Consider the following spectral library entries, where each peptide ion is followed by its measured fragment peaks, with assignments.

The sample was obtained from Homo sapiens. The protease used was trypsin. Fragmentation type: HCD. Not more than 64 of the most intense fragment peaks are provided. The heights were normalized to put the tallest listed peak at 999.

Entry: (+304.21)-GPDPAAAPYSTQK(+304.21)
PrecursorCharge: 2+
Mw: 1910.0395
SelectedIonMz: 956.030
x: [574.32,1027.57,884.48,1337.74,813.45,1098.61,451.32,767.46,742.41,362.24,227.75,305.22,1750.91,579.38,1169.64,866.44,1751.89,1176.59,311.17,233.18,1749.89,388.29,873.62,1349.92,1468.42,344.32,671.67,390.63,175.45,144.44,223.19,366.67]
h: [999,684,281,280,279,187,182,146,141,135,124,114,100,87,80,77,70,69,68,64,58,55,53,52,50,48,48,48,44,44,43,42]
ion: ["b3","y6","b7","y10","b6","y7","y1","y4","b5","b1",null,"whole tag",null,"y2","y8",null,null,null,"PAAA internal",null,null,null,null,null,null,null,null,null,null,null,null,null]
How sure: near certain

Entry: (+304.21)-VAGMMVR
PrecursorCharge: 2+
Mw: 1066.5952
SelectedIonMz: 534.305
x: [912.48,175.12,911.48,910.47,907.46,906.47,663.38,532.34,905.47,794.42,110.07,433.27,404.28,664.32,257.16,895.46,305.21,158.09,894.45,838.44,893.45,890.44,635.39,889.44,388.20,260.11,230.17,116.07,142.10,391.15,376.29,112.09,506.33,451.32,938.47,647.30,490.22,203.12,274.19,593.29,475.32,820.41,940.47,320.11,231.12,888.44,766.43,136.08,892.45,272.17,120.08,115.09,315.15,227.75,405.23,462.22,763.39,405.28,419.26,536.26,576.26,935.46,934.46,835.43]
h: [999,782,713,710,641,583,430,277,258,236,213,201,141,141,139,139,128,119,117,116,112,101,97,96,91,90,87,83,73,73,72,72,69,67,66,64,62,60,60,59,58,55,52,51,49,46,45,45,44,43,42,40,40,39,37,36,36,33,32,31,31,29,29,29]
ion: [null,"y1",null,null,null,null,"b4","b3",null,"b5",null,null,"b1","y6","y2-NH3",null,"whole tag","y1-NH3",null,null,null,null,"a4",null,"y3-NH3","AGM internal",null,null,null,"AGMM internal","a1","immonium R-NH3",null,null,null,"y6-NH3",null,null,"y2","y5","b2",null,null,"GMM internal",null,null,"a5",null,null,null,null,null,null,null,"y3",null,null,null,null,"y4","y5-NH3",null,null,null]
How sure: near certain

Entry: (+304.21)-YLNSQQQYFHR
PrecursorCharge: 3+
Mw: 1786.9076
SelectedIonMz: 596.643
x: [468.28,581.36,695.41,175.12,622.31,878.43,750.37,110.07,459.25,861.40,312.18,440.28,136.08,782.44,733.34,295.15,305.22,989.46,240.10,910.50,764.43,252.15,216.10,1006.49,202.08,972.43,120.08,667.41,844.38,553.37,382.72,754.44,157.06,285.13,1093.52,158.09,598.39,184.07,391.72,257.12,605.28,156.08,442.22,467.27,239.11,860.42,732.36,146.09,391.23,228.13,220.65,1207.56,882.50,843.39,1038.56,139.05,799.46,431.20,461.31,893.47,230.17,368.16,367.17,955.40]
h: [999,629,490,451,376,340,333,241,240,199,197,194,182,169,131,121,106,95,94,92,91,73,72,69,68,66,65,64,64,62,62,57,54,54,54,53,51,49,49,46,45,45,45,44,43,41,41,38,37,36,36,36,35,34,34,34,33,33,32,31,31,30,28,27]
ion: ["b1","b2","b3","y1","y4","y6","y5","immonium H","y3","y6-NH3","y2","a1","immonium Y","b4","y5-NH3","y2-NH3","whole tag","y7-NH3",null,"b5","b4-H2O",null,"SQ internal","y7","NS internal",null,"immonium F","a3",null,"a2",null,"a4",null,"FH internal","y8","y1-NH3",null,"NS-H2O internal",null,"QQ internal","y4-NH3",null,"y3-NH3",null,null,null,null,null,null,"LN internal",null,"y9","a5",null,"b6",null,null,"y6-NH3²⁺",null,"b5-NH3",null,null,"y5-NH3²⁺",null]
How sure: near certain

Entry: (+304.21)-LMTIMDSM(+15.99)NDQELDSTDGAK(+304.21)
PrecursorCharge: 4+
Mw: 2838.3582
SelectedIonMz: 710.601
x: [451.32,582.37,650.39,763.47,682.43,579.38,418.30,110.07,136.08,599.39,549.34,632.38,694.41,305.22,1009.54,522.36,894.51,581.36,390.31,230.17,745.46,120.08,554.37,1263.67,1264.67,171.08,677.42,1259.66,175.12,598.39,735.48,450.32,233.18,664.36,564.33,420.24,244.09,917.35,827.43,229.12,316.69,795.46,388.29,749.41,286.10,1258.67,1255.76,548.38,1016.49,1096.58,1015.50,136.07,846.47,882.49,1262.68,464.14,913.47,997.52,323.23,203.07,217.08,173.06,189.09,701.91]
h: [999,719,635,635,575,564,528,353,352,347,295,286,277,266,251,224,209,180,179,161,149,124,109,102,102,96,93,89,86,86,77,76,76,75,73,71,68,68,68,67,67,66,66,66,65,64,63,63,62,61,59,59,57,57,56,55,55,54,53,52,52,50,49,48]
ion: ["y1",null,"b3","b4",null,"y3","b1",null,null,null,"b2","b3-H2O","y4","whole tag","b6","y2","b5",null,"a1",null,"b4-H2O",null,null,null,null,"ST-H2O internal",null,null,null,null,"a4",null,null,null,null,null,"DQ internal",null,null,"LD internal",null,"y5",null,null,null,null,null,null,null,"b7",null,null,null,"y6",null,"DSM(+15.99)N internal",null,"y7",null,"DS internal","TD internal","DG internal","ST internal",null]
How sure: near certain

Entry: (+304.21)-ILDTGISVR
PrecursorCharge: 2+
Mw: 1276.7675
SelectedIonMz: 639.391
x: [632.37,1117.64,1122.65,1121.65,1116.64,175.12,1120.65,110.07,804.48,646.41,418.30,1115.64,860.48,1100.61,1104.63,1099.61,390.31,1103.63,305.22,992.48,344.19,158.09,747.39,120.08,1048.61,187.11,531.32,159.11,588.34,917.56,531.38,1102.63,230.17,440.22,986.58,257.16,348.26,361.22,274.19,1004.59,393.22,1098.62,1148.64,112.09,614.36,1045.60,973.57,116.07,233.18,387.19,1146.64,615.34,730.37,1030.59,393.74,1145.64,747.46,889.57,124.74,341.18,935.46,451.32,115.09,124.18]
h: [999,590,551,496,450,427,426,234,230,219,160,158,132,101,95,94,90,89,87,85,85,82,73,70,69,68,65,65,64,60,58,57,56,55,54,54,48,47,46,46,44,42,38,36,36,34,33,32,32,31,30,30,29,29,27,26,25,25,25,24,23,23,22,22]
ion: ["y6",null,null,null,null,"y1",null,null,"b5","b3","b1",null,"y8",null,null,null,"a1",null,"whole tag",null,"y3-NH3","y1-NH3",null,null,null,null,"y5",null,null,"b6","b2",null,null,null,"b7-H2O","y2-NH3",null,"y3","y2","b7",null,null,null,"immonium R-NH3","y6-H2O",null,null,null,null,"LDTG internal",null,"y6-NH3","y7-NH3",null,null,null,"b4","a6",null,null,null,null,null,null]
How sure: near certain